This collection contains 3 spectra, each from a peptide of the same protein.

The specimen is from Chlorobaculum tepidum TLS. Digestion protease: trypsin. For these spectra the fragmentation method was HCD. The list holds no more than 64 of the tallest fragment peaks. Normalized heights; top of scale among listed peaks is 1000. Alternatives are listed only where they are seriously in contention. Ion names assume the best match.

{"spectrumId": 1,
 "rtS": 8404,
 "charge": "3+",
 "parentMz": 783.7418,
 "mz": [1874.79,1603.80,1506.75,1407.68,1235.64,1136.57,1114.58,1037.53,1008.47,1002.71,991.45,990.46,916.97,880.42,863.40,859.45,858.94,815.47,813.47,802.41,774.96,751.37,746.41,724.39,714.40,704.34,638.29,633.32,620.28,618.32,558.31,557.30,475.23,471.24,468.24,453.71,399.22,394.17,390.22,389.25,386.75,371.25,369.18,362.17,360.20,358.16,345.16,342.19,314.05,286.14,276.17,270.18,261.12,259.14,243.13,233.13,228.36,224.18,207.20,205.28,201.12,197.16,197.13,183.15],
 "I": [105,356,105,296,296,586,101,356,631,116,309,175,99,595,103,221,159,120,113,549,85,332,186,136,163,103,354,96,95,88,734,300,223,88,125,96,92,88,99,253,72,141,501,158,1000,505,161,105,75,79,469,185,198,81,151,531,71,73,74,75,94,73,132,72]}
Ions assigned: 360.20 -> y(3) | 1008.47 -> y(8) | 880.42 -> y(7) | 1136.57 -> y(9) | 802.41 -> y(14)²⁺ | 358.16 -> int(LED) | 369.18 -> int(PVGD) | 276.17 -> b(2) | 1037.53 -> y(18)²⁺ | 1603.80 -> y(14) | 638.29 -> y(5) | 751.37 -> y(6) | 991.45 -> y(8)-NH3 | 1235.64 -> y(10) | 1407.68 -> y(12) | 389.25 -> b(3) | 475.23 -> y(4) | 859.45 -> y(15)²⁺ 13C | 746.41 -> b(6) | 990.46 -> y(8)-H2O | 858.94 -> y(15)²⁺ | 243.13 -> int(LE) | 371.25 -> b(3)-H2O | 197.13 -> int(PV) | 468.24 -> int(PVGDV) | 1506.75 -> y(13) | 342.19 -> y(3)-H2O | 704.34 -> y(12)²⁺ | 1114.58 -> b(10) | 633.32 -> b(5) | 620.28 -> y(5)-H2O | 618.32 -> y(10)²⁺ | 259.14 -> b(2)-NH3
Peptide matches:
1. FKLEDLPVGDVKQELYDQGR (confidence 99%)

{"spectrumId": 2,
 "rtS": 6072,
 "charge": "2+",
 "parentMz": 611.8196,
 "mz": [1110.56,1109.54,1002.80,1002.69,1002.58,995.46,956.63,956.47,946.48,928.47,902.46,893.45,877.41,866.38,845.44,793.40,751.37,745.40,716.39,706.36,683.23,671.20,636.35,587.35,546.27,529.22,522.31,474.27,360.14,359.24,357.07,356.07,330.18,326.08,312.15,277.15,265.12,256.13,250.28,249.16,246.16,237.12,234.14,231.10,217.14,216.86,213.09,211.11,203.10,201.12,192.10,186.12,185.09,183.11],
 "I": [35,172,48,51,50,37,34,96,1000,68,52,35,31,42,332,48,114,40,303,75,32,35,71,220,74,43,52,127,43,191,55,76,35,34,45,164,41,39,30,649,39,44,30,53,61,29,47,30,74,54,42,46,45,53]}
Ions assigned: 946.48 -> y(8) | 249.16 -> a(2) | 845.44 -> y(7) | 716.39 -> y(6) | 587.35 -> y(5) | 359.24 -> y(3) | 1109.54 -> y(9) | 277.15 -> b(2) | 474.27 -> y(4) | 546.27 -> y(9)-H2O²⁺ | 203.10 -> int(TE-CO) | 928.47 -> y(8)-H2O | 231.10 -> int(TE) | 213.09 -> int(TE-H2O) | 237.12 -> int(YT-CO) | 360.14 -> int(TEE) | 265.12 -> int(YT) | 246.16 -> y(2)
Peptide matches:
1. LYTEELDIAR (confidence 99%)

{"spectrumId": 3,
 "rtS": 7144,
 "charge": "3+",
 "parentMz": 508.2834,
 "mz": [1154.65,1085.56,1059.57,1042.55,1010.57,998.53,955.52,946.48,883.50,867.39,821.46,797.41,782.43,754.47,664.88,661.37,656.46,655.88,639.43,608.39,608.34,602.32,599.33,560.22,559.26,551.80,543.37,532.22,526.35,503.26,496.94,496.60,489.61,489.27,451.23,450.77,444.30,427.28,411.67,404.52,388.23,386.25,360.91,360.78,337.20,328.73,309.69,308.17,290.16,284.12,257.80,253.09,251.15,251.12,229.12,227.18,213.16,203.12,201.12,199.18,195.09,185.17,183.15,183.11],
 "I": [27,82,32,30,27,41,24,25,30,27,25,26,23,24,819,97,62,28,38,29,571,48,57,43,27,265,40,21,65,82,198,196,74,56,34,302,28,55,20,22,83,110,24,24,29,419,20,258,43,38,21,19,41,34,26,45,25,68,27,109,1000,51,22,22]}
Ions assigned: 195.09 -> b(2) | 664.88 -> y(11)²⁺ | 608.34 -> y(10)²⁺ | 328.73 -> y(5)²⁺ | 450.77 -> y(7)²⁺ | 551.80 -> y(9)²⁺ | 308.17 -> b(3) | 386.25 -> y(6)²⁺ | 199.18 -> int(LL-CO) | 1085.56 -> y(9)-NH3 | 489.61 -> y(12)³⁺ 13C | 526.35 -> y(4)-NH3 | 656.46 -> y(5) | 599.33 -> y(10)-H2O²⁺ | 489.27 -> y(12)³⁺ | 427.28 -> y(3)-NH3 | 185.17 -> int(LV-CO) | 227.18 -> int(LL) | 290.16 -> b(3)-H2O | 251.15 -> int(HL) | 998.53 -> y(8)-NH3 | 543.37 -> y(4) | 639.43 -> y(5)-NH3 | 883.50 -> y(7)-NH3 | 655.88 -> y(11)-H2O²⁺ | 444.30 -> y(3) | 867.39 -> b(8) | 201.12 -> int(LS) | 229.12 -> int(DL) | 213.16 -> int(LV) | 183.11 -> int(LS-H2O)
Peptide matches:
1. GHLLSDEDLVLRR (confidence 99%)

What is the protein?
Coproporphyrinogen-III oxidase (hemN, Q8KFF5).

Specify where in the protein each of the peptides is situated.
FKLEDLPVGDVKQELYDQGR (259-278), GHLLSDEDLVLRR (364-376), LYTEELDIAR (394-403).

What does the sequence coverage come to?
43/476 residues (9%).